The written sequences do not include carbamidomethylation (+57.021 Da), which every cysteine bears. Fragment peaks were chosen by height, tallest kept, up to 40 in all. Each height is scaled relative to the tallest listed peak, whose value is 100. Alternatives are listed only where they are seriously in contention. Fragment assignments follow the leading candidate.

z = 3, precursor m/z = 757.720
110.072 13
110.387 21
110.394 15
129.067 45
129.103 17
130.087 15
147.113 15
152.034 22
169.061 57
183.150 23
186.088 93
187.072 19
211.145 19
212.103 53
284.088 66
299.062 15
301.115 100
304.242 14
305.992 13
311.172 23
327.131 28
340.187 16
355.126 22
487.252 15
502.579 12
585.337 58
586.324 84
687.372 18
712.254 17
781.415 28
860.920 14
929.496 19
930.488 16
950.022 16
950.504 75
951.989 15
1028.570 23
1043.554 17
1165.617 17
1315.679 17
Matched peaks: y1 +K = 147.11, y5 = 586.32, y6 +T = 687.37, y8 +EI = 929.50, y9 +V = 1028.57, y10 +H = 1165.62, y16^2 = 950.50, b2 +GQ = 186.09, b3 +D = 301.12, y1-H2O = 129.10, y1-NH3 = 130.09, b2-NH3 = 169.06, b3-NH3 = 284.09, b4-NH3 = 355.13, int PL-CO = 183.15, int DA = 187.07, int PL = 211.15, int PN = 212.10, int PNV = 311.17, int PLE = 340.19, imm H = 110.07
Peptide call: GQDAPLEFTFHVEITPNVQ[+0.9840]K (prob. 55%); GQDAPLEFTFHVEITPN[+0.9840]VQK (prob. 35%)
The site of the modification is ambiguous.
Protein: Microtubule-associated protein tau (MAPT, P10636)
Position in protein: 294-313
Protein's organism: Homo sapiens
Measured neutral mass: 2270.138 Da

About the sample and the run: The sample under study is from Homo sapiens. Enzyme: trypsin. The method of fragmentation was HCD.